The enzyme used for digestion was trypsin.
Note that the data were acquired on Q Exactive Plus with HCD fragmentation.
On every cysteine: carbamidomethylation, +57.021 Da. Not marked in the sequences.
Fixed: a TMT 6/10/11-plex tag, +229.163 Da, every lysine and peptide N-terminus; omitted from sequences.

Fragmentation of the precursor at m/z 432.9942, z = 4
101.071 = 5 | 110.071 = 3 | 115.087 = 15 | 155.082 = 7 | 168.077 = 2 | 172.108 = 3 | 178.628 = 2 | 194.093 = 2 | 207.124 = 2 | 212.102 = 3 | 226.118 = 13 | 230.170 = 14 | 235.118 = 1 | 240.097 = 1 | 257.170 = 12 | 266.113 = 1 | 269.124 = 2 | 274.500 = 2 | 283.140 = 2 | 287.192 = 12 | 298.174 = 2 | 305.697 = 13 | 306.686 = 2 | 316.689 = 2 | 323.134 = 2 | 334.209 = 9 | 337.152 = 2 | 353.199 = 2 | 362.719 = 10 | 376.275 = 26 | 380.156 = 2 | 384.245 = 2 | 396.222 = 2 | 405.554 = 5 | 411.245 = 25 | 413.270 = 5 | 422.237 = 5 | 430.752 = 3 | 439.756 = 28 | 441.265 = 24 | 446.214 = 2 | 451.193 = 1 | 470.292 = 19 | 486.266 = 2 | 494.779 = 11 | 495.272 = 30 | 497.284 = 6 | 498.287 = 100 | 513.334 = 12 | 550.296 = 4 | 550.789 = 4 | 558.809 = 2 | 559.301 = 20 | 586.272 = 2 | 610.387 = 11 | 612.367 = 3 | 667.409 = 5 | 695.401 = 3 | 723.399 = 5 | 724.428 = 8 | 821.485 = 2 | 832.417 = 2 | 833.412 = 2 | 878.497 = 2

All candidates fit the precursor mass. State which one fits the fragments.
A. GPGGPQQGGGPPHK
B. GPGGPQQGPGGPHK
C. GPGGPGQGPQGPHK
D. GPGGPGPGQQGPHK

GPGGPQQGPGGPHK, option B. Matched b and y ions stand at 15 for A, 19 for B, 12 for C and 11 for D.

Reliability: 99%
Labelled peaks: {"y1": 376.275, "y2": 513.334, "y2^2+": 257.170, "y3": 610.387, "y3^2+": 305.697, "y4": 667.409, "y4^2+": 334.209, "y5": 724.428, "y5^2+": 362.719, "y6": 821.485, "y6^2+": 411.245, "y6^3+": 274.500, "y7": 878.497, "y7^2+": 439.756, "b1": 287.192, "b2": 384.245, "b3": 441.265, "b4": 498.287, "b6": 723.399, "y8-NH3^2+": 495.272, "y9-NH3^2+": 559.301, "a3": 413.270, "a4": 470.292, "a6": 695.401, "internal PG": 155.082, "internal PH-CO": 207.124, "internal PGG": 212.102, "internal PQ": 226.118, "internal PH": 235.118, "internal GPGG": 269.124, "internal GPQ": 283.140, "internal PGGPH": 446.214, "imm. Q": 101.071, "imm. H": 110.071, "tag ion": 230.170}